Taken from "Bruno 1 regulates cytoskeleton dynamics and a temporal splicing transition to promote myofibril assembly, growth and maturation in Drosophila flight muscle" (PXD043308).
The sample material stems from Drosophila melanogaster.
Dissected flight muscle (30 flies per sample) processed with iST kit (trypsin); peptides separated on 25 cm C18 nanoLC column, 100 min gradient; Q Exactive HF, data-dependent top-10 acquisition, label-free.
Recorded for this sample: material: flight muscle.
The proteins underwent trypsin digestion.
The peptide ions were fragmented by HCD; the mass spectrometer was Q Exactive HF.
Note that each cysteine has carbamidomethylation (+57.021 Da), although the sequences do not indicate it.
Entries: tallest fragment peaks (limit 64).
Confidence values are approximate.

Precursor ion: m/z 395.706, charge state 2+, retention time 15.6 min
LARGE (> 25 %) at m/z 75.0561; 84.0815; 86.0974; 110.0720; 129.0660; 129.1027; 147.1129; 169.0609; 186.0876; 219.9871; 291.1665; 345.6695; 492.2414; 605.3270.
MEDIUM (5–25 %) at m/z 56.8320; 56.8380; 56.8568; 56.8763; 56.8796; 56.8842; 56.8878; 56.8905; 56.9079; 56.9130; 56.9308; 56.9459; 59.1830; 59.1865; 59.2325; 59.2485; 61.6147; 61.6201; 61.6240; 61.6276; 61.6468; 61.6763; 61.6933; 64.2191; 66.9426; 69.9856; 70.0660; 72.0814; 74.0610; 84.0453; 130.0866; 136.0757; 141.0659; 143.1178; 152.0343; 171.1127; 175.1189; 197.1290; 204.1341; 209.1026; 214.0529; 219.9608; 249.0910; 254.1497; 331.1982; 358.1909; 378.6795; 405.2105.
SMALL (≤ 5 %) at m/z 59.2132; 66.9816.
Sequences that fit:
1. GQLSNSGK - 99%
Mods: none; Molecular formula: C31H55N11O13; Theoretical neutral mass: 789.3981 Da; Explained intensity: 43%; Bond coverage: 6 of 7; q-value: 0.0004; Protein match: Citrate transport protein (sea, Q7KSQ0); Organism: Drosophila melanogaster; Measured neutral mass: 789.397 Da
Explained peaks: 84.0453: imm. Q-17; 84.0815: imm. K-17; 86.0974: imm. L/I; 129.1027: y1-18; 130.0866: y1-17; 147.1129: y1; 169.0609: b2-17; 186.0876: b2; 204.1341: y2; 291.1665: y3; 358.1909: y7-18^2; 405.2105: y4; 492.2414: y5; 605.3270: y6